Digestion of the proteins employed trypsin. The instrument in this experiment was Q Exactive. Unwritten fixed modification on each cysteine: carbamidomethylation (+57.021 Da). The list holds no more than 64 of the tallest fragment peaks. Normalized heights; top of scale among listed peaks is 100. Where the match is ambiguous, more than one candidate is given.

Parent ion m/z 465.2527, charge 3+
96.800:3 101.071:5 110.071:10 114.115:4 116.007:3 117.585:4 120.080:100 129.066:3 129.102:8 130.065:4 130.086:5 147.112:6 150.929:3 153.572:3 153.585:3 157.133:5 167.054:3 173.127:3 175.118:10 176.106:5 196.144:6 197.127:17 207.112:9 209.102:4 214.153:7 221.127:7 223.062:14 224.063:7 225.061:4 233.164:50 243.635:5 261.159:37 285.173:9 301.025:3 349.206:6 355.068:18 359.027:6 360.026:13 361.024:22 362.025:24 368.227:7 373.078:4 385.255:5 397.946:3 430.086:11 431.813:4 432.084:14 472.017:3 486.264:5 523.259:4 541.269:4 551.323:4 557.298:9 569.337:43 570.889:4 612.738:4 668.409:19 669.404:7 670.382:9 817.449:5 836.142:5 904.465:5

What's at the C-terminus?
K, lysine.

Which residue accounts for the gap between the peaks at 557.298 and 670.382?
The peaks are 113.084 apart, matching leucine or isoleucine (L/I) with residue mass 113.084.

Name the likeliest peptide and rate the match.
QLFTSFIAHTTK
Estimated probability: 99%
Lower-ranked matches: none

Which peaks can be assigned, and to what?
{"101.071": "a1", "110.071": "imm(H)", "120.080": "imm(F)", "129.102": "y1-H2O", "130.086": "y1-NH3", "147.112": "y1", "214.153": "a2", "243.635": "y4++", "349.206": "y3", "486.264": "y4", "557.298": "y5", "670.382": "y6", "817.449": "y7"}

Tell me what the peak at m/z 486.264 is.
m/z 486.264 = y4; the last 4 residues (HTTK), charge 1+.

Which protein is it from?
Putative Regulatory protein, FmdB family (NITMOv2_3832, A0A0K2GH04), residues 43 to 54.

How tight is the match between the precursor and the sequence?
By calculation the m/z is 465.2540, which means an error of -2.8 ppm.